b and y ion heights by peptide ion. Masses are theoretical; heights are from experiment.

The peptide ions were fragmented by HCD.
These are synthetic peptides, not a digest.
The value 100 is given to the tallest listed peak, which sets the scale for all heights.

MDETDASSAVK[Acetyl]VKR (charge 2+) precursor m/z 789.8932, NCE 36
BEGIN PEAKS
(175.119 38) y1
(247.075 62) b2
(376.117 15) b3
(402.282 9) y3
(572.388 27) y4
(602.338 9) y11++
(671.456 27) y5
(742.493 34) y6
(829.525 63) y7
(916.557 100) y8
(987.595 75) y9
(1102.621 77) y10
(1203.669 44) y11
(1332.712 12) y12
END PEAKS

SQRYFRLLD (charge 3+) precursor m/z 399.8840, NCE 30
BEGIN PEAKS
(134.045 32) y1
(186.603 2) b3++
(216.098 5) b2
(247.129 4) y2
(268.135 3) b4++
(372.199 8) b3
(419.720 100) b6++
(476.262 28) b7++
(491.777 30) y7++
(516.314 11) y4
(532.804 16) b8++
(535.262 2) b4
(555.806 33) y8++
(663.382 8) y5
(682.331 3) b5
(826.446 5) y6
END PEAKS

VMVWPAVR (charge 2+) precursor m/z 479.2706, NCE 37
BEGIN PEAKS
(175.119 24) y1
(221.642 6) y4++
(231.116 56) b2
(274.187 3) y2
(330.185 6) b3
(345.224 5) y3
(442.277 100) y4
(516.264 2) b4
(628.357 59) y5
(727.425 70) y6
(858.465 16) y7
END PEAKS

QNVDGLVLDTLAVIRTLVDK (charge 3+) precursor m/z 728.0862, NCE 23
BEGIN PEAKS
(243.109 7) b2
(342.177 5) b3
(672.398 7) y12++
(728.940 100) y13++
(778.475 43) y14++
(835.017 5) y15++
(863.527 19) y16++
(921.041 31) y17++
(970.575 12) y18++
(1027.596 2) y19++
END PEAKS

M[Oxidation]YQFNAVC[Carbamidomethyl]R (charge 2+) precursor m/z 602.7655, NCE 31
BEGIN PEAKS
(175.119 11) y1
(311.106 26) b2
(335.150 21) y2
(434.218 20) y3
(439.165 27) b3
(505.255 21) y4
(586.233 3) b4
(619.298 48) y5
(766.366 100) y6
(771.313 1) b6
(894.425 87) y7
(1057.488 16) y8
END PEAKS

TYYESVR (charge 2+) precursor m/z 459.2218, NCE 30
BEGIN PEAKS
(175.119 7) y1
(265.118 11) b2
(327.166 2) y5++
(361.219 12) y3
(490.262 21) y4
(653.325 100) y5
(816.389 8) y6
END PEAKS

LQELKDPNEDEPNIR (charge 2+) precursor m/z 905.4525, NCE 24
BEGIN PEAKS
(175.119 6) y1
(242.150 19) b2
(371.193 36) b3
(484.277 30) b4
(499.299 30) y4
(612.372 13) b5
(628.341 39) y5
(663.818 12) y11++
(720.360 24) y12++
(727.398 68) b6
(743.368 7) y6
(784.881 30) y13++
(818.397 2) b14++
(848.910 7) y14++
(872.411 3) y7
(1083.506 100) y9
(1182.564 32) b10
(1198.533 70) y10
(1311.606 12) b11
(1326.628 22) y11
(1439.713 6) y12
(1568.755 8) y13
(1635.786 4) b14
END PEAKS

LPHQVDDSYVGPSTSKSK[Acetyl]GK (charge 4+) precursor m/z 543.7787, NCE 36
BEGIN PEAKS
(147.113 17) y1
(197.127 1) y5+++
(204.134 12) y2
(211.144 1) b2
(321.182 2) y9+++
(345.682 2) b6++
(348.203 6) b3
(374.240 5) y3
(389.227 2) y7++
(403.196 2) b7++
(432.743 7) y8++
(446.712 2) b8++
(461.272 17) y4
(476.262 6) b4
(481.269 45) y9++
(509.780 100) y10++
(559.314 34) y11++
(575.330 2) b5
(589.367 8) y5
(640.846 4) y12++
(676.399 17) y6
(690.357 2) b6
(777.446 17) y7
(792.370 2) b15++
(805.384 6) b7
(864.479 23) y8
(892.416 19) b8
(961.531 8) y9
(1018.553 14) y10
(1055.479 9) b9
END PEAKS

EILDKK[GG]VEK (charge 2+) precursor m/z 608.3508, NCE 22
BEGIN PEAKS
(147.113 2) y1
(243.134 4) b2
(276.155 2) y2
(471.245 2) b4
(487.287 8) y7++
(543.830 4) y8++
(599.340 100) b5
(617.362 2) y4
(745.457 3) y5
(860.484 3) y6
(940.546 1) b7
(973.568 4) y7
(1069.589 2) b8
END PEAKS

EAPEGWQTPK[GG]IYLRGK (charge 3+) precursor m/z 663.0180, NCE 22
BEGIN PEAKS
(201.087 15) b2
(544.832 25) y8++
(595.356 20) y9++
(636.383 5) y5
(659.385 40) y10++
(752.425 25) y11++
(780.936 65) y12++
(845.457 30) y13++
(893.984 100) y14++
END PEAKS

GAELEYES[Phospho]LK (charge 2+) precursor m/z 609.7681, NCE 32
BEGIN PEAKS
(129.066 91) b2
(147.113 14) y1
(258.108 100) b3
(260.197 16) y2
(371.193 15) b4
(427.195 22) y3
(500.235 4) b5
(556.238 7) y4
(719.301 57) y5
(848.344 40) y6
(961.428 45) y7
(1090.470 6) y8
END PEAKS

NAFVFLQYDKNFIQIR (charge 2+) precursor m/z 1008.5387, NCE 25
BEGIN PEAKS
(175.119 40) y1
(333.156 89) b3
(416.262 23) y3
(432.224 61) b4
(579.293 48) b5
(692.377 37) b6
(719.396 19) y11++
(790.457 16) y6
(792.930 63) y12++
(820.435 17) b7
(842.464 53) y13++
(915.999 89) y14++
(918.552 55) y7
(1033.579 47) y8
(1098.526 15) b9
(1196.642 100) y9
(1324.701 83) y10
(1437.785 45) y11
(1584.853 44) y12
END PEAKS